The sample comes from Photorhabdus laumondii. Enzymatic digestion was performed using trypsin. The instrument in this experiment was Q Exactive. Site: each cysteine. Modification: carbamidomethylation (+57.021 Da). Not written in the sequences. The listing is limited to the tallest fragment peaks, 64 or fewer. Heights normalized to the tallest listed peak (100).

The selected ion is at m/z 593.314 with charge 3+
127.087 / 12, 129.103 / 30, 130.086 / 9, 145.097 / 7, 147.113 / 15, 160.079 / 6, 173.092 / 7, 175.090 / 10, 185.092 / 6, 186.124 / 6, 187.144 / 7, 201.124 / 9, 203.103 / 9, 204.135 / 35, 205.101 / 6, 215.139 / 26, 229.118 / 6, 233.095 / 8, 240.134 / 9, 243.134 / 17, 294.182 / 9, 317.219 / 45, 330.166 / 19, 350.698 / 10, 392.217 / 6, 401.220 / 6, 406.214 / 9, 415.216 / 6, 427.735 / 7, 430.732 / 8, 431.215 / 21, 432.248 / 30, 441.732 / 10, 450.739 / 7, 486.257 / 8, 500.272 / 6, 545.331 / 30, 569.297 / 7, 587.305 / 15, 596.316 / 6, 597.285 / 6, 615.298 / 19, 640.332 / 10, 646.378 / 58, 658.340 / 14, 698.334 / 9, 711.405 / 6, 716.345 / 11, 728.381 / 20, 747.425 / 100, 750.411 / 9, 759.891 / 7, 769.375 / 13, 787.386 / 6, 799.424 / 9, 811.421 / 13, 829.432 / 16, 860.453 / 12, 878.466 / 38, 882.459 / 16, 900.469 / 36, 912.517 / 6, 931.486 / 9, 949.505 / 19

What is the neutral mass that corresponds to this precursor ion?
Result 1776.920 Da; calc: (m/z − 1.00728) × 3.

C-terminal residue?
The residue is lysine (K).

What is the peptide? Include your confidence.
LEKEDLTAMTTLDIGK [99%]

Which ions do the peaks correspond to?
147.113 [y1 +K]; 204.135 [y2 +G]; 317.219 [y3 +I]; 432.248 [y4 +D]; 545.331 [y5 +L]; 646.378 [y6 +T]; 747.425 [y7 +T]; 878.466 [y8 +M]; 949.505 [y9 +A]; 243.134 [b2 +LE]; 500.272 [b4 +KE]; 615.298 [b5 +D]; 728.381 [b6 +L]; 829.432 [b7 +T]; 415.216 [b7^2]; 900.469 [b8 +A]; 450.739 [b8^2]; 129.103 [y1-H2O]; 130.086 [y1-NH3]; 186.124 [y2-H2O]; 860.453 [y8-H2O]; 430.732 [y8-H2O^2]; 931.486 [y9-H2O]; 759.891 [y14-NH3^2]; 597.285 [b5-H2O]; 811.421 [b7-H2O]; 406.214 [b7-H2O^2]; 882.459 [b8-H2O]; 441.732 [b8-H2O^2]; 215.139 [a2]; 587.305 [precursor-H2O^3]; 145.097 [int(TA-CO)]; 173.092 [int(TA)]; 185.092 [int(TT-H2O)]; 201.124 [int(DL-CO)]; 203.103 [int(TT)]; 205.101 [int(MT-CO)]; 229.118 [int(DL)]; 233.095 [int(MT)]; 330.166 [int(DLT)]; 431.215 [int(TTLD)]; 486.257 [int(KEDL)]

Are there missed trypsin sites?
1 left uncut: after K3.

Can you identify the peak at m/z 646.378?
m/z 646.378 corresponds to y6, i.e. the last 6 residues (TLDIGK), charge 1+.